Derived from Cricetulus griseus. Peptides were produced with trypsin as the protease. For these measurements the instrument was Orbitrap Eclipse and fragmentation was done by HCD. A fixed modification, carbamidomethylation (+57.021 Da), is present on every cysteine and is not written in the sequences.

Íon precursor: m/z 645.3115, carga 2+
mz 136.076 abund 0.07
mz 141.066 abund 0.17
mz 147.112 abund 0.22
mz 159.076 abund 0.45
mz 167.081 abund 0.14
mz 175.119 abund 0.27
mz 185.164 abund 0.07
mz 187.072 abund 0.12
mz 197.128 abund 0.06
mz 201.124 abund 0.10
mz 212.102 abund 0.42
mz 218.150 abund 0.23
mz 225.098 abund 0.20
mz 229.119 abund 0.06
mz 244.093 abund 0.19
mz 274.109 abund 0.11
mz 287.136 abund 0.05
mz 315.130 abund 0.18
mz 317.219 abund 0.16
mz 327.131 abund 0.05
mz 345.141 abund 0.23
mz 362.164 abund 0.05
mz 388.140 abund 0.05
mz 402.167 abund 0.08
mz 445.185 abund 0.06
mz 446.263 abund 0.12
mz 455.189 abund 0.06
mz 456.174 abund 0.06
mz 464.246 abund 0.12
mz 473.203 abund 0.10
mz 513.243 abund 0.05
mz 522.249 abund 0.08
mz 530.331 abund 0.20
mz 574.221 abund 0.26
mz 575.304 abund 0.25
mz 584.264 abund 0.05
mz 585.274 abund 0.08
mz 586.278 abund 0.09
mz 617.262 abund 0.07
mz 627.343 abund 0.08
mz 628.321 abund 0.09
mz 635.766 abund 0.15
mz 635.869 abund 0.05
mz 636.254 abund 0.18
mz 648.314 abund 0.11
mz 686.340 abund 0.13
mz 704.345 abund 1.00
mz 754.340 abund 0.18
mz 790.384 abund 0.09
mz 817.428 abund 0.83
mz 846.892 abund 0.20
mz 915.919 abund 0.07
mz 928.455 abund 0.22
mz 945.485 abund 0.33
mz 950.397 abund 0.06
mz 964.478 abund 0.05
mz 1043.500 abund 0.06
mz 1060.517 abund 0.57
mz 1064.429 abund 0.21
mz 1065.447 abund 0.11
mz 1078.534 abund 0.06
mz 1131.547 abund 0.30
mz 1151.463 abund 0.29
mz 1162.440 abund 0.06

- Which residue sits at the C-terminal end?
  K, that is, lysine.

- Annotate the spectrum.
  147.112 → y1
218.150 → y2
317.219 → y3
446.263 → y4
575.304 → y5
704.345 → y6
817.428 → y7
945.485 → y8
1060.517 → y9
1131.547 → y10
159.076 → b2
345.141 → b4
473.203 → b5
586.278 → b6
201.124 → y2-NH3
686.340 → y6-H2O
928.455 → y8-NH3
464.246 → y8-H2O^2
1043.500 → y9-NH3
522.249 → y9-NH3^2
141.066 → b2-H2O
212.102 → b3-H2O
327.131 → b4-H2O
455.189 → b5-H2O
456.174 → b5-NH3
187.072 → internal AD
229.119 → internal EV
244.093 → internal DQ
315.130 → internal ADQ

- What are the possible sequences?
  1. ASADQIEEEVAK - confident, 99%

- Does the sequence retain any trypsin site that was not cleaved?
  Missed sites: 0.